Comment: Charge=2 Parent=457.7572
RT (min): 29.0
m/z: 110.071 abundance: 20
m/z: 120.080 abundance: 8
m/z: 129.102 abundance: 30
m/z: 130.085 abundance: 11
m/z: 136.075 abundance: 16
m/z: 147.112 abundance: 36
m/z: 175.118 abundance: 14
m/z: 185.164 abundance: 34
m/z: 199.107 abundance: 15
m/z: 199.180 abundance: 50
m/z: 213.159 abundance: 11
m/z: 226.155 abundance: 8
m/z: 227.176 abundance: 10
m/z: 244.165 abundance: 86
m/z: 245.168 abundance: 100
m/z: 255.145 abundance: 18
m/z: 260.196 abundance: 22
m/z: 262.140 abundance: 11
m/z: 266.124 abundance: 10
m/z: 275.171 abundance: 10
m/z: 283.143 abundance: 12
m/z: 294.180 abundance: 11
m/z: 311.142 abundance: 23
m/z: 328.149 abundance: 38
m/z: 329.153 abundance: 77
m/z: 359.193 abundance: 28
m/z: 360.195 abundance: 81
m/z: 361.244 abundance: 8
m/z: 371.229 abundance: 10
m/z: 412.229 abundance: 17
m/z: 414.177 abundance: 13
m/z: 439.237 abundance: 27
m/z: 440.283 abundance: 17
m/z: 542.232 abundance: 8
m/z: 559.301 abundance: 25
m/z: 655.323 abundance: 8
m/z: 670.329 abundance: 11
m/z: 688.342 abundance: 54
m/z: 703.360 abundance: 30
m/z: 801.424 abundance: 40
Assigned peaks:
147.11	y(1) +K
275.17	y(2) +Q
412.23	y(3) +H
559.30	y(4) +F
688.34	y(5) +E
801.42	y(6) +L
227.18	b(2) +IL
129.10	y(1)-H2O
130.09	y(1)-NH3
670.33	y(5)-H2O
199.18	a(2)
414.18	int EFH
542.23	int EFHQ
110.07	Imm-H
120.08	Imm-F
Best hit: ILEFHQK
Match confidence: confident
Molecular formula: C43H67N11O11; Explained intensity: 32%; Cleavages seen: 6 of 6

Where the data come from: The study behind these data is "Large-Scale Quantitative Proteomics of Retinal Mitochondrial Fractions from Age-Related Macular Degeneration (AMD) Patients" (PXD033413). The material is from Homo sapiens. Sample conditions: material: retinal pigment epithelium, organelle-enriched fraction; clinical group: no AMD (Minnesota Grading System stage 1). Proteins were cut into peptides with trypsin. The data come from Orbitrap Fusion Lumos.